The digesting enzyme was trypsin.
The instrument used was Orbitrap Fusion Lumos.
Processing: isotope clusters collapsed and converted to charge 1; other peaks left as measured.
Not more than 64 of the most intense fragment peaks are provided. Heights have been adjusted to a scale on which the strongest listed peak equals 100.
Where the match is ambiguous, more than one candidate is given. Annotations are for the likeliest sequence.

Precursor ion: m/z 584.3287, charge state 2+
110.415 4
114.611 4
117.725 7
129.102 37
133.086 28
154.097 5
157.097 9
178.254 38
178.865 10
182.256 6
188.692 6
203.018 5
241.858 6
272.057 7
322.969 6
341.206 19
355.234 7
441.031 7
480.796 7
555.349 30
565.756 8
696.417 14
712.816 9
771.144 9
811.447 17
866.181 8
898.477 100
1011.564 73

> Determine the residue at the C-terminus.
Lysine, written K.

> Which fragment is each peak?
- y2 +WK(+8), 341.206
- y5 +ILE, 696.417
- y6 +D, 811.447
- y7 +S, 898.477
- y8 +I, 1011.564
- b2 +GV, 157.097
- a2, 129.102

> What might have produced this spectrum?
{"GVISDILEWK(+8)": "99%"}

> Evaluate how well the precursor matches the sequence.
Theory gives m/z 584.3286; the error is then +0.1 ppm.

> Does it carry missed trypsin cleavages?
It has none.

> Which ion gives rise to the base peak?
You are looking at y7 at m/z 898.477, which corresponds to the last 7 residues (SDILEWK), charge 1+.

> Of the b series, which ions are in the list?
b2.